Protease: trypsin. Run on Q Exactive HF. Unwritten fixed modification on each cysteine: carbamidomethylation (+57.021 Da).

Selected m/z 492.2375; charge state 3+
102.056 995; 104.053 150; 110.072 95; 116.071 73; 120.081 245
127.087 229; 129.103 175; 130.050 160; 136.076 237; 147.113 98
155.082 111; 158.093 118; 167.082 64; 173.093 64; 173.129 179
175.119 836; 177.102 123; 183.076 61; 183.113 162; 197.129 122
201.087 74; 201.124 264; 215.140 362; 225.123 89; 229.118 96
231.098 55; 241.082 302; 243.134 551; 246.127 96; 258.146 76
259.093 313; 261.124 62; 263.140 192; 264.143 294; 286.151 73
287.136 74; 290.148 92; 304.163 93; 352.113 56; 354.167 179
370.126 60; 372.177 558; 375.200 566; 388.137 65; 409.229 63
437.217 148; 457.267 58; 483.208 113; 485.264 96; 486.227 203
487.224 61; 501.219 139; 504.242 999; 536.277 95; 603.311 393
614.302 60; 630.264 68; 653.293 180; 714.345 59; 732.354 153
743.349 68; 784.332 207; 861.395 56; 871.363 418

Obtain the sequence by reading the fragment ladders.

The precursor at m/z 492.2375, charge 3+, has a neutral mass of 1473.691 Da.

y ladder from the C-terminus, baseline water + proton = 19.018:
y1 175.119: +156.101 = R
y2 304.163: +129.044 = E
y3 375.200: +71.037 = A
y4 504.242: +129.042 = E
y5 603.311: +99.069 = V
y6 732.354: +129.043 = E
y7 861.395: +129.041 = E
Between the last y ion and the whole peptide (MH+): 613.30 = unidentified residues

Reading the b ions from the N-terminus, with a proton (1.007) as the start:
b2 243.134: +242.127 = maybe E + L/I, or K + N; order not shown
b3 372.177: +129.043 = E
b4 485.264: +113.087 = L/I
b5 614.302: +129.038 = E
b6 743.349: +129.047 = E

Partial sequence: [242.127]ELEEEVEAER. L = Leu or Ile.

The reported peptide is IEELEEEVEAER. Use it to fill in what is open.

IE weighs 242.127, for the gap of 242.127.
Peptide mass: 1473.683 Da (calculated).

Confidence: 99%
Peaks accounted for: y1+ at 175.119 | y2+ at 304.163 | y3+ at 375.200 | y4+ at 504.242 | y5+ at 603.311 | y6+ at 732.354 | y7+ at 861.395 | b2+ at 243.134 | b3+ at 372.177 | b4+ at 485.264 | b5+ at 614.302 | b6+ at 743.349 | y1-NH3+ at 158.093 | y2-H2O+ at 286.151 | y2-NH3+ at 287.136 | y6-H2O+ at 714.345 | b2-H2O+ at 225.123 | b3-H2O+ at 354.167 | a2+ at 215.140 | a4+ at 457.267 | internal EA-CO at 173.093 | internal EA-H2O at 183.076 | internal EA at 201.087 | internal EV-CO at 201.124 | internal EV at 229.118 | internal EE-CO at 231.098 | internal EE-H2O at 241.082 | internal EE at 259.093 | internal EEE-H2O at 370.126 | internal EEE at 388.137 | internal EELE at 501.219 | immonium E at 102.056